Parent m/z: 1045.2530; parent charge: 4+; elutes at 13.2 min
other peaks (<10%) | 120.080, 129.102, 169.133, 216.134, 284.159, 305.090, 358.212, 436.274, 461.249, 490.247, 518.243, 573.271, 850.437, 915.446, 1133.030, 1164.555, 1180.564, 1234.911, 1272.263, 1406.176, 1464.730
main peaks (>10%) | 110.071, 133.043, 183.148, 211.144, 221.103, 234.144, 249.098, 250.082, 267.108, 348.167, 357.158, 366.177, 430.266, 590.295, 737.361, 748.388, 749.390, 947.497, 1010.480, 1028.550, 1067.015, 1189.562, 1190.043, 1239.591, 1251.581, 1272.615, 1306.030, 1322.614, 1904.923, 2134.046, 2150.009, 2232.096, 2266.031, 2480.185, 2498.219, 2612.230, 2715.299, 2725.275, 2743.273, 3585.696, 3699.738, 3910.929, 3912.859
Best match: EHVIDAFRPDVTSSSFQRPVNDMNIASGC[Carbamidomethyl]PLFC[Carbamidomethyl]PVSK - fairly high, 90%
PTMs: carbamidomethylation on C29 and carbamidomethylation on C33
Elemental formula: C181H281N51O57S3
Precursor mass error: +0.2 ppm
Intensity explained: 69%
Cleavages seen: 15 of 36
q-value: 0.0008
Neutral mass: 4176.983 Da
Identified fragments:
y2: 234.144
y4: 430.266
y5: 590.295
y6: 737.361
y7: 850.437
y8: 947.497
y10: 1164.555
y11: 1251.581
y12: 1322.614
y33: 3699.738
b2: 267.108
b3: 366.177
b10: 1180.564
b22: 2498.219
b24: 2743.273
y1-H2O: 129.102
y2-H2O: 216.134
y5-NH3: 573.271
b2-H2O: 249.098
b3-H2O: 348.167
b4-H2O: 461.249
b22-H2O: 2480.185
b23-NH3: 2612.230
b24-H2O: 2725.275
a24: 2715.299
int(PL-CO): 183.148
int(PL): 211.144
int(PVS): 284.159
int(SGC[Carbamidomethyl]): 305.090
int(C[Carbamidomethyl]PV): 357.158
int(PLF): 358.212
int(C[Carbamidomethyl]PLF): 518.243
immonium H: 110.071
immonium F: 120.080
immonium C(cam): 133.043

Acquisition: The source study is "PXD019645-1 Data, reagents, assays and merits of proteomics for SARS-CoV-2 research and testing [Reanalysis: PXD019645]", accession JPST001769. Enzymatic digestion was performed using trypsin. Data acquired on Orbitrap Fusion Lumos.